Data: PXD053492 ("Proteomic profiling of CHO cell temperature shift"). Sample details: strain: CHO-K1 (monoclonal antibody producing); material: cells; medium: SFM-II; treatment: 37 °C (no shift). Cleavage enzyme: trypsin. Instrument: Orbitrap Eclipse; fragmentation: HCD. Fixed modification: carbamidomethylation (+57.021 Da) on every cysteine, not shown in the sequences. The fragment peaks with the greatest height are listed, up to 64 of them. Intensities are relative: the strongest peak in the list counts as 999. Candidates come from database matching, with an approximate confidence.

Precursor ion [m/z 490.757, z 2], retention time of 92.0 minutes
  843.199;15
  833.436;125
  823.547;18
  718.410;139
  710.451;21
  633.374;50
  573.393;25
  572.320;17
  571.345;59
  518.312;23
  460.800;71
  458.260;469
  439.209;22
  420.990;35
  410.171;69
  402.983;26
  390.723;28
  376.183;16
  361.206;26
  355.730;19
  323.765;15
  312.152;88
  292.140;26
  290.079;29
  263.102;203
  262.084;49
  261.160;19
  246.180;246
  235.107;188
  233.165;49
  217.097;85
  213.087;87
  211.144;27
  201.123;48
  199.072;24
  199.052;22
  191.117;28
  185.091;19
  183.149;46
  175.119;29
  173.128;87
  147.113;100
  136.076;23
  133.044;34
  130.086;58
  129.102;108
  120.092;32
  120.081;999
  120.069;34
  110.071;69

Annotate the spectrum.
120.081 is Imm-F, 129.102 is y1-H2O, 130.086 is y1-NH3, 147.113 is y1, 183.149 is IP-CO internal, 185.091 is PD-CO internal, 211.144 is IP internal, 213.087 is PD internal, 233.165 is FI-CO internal, 235.107 is a2, 246.180 is y2, 261.160 is FI internal, 263.102 is b2, 312.152 is PDV internal, 361.206 is y3, 376.183 is DFI internal, 410.171 is b3, 458.260 is y4, 571.345 is y5, 718.410 is y6, 833.436 is y7

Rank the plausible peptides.
FDFIPDVK - 99%

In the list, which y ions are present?
y1, y2, y3, y4, y5, y6 and y7.

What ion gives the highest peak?
At m/z 120.081 the ion is Imm-F, which denotes the immonium ion of phenylalanine.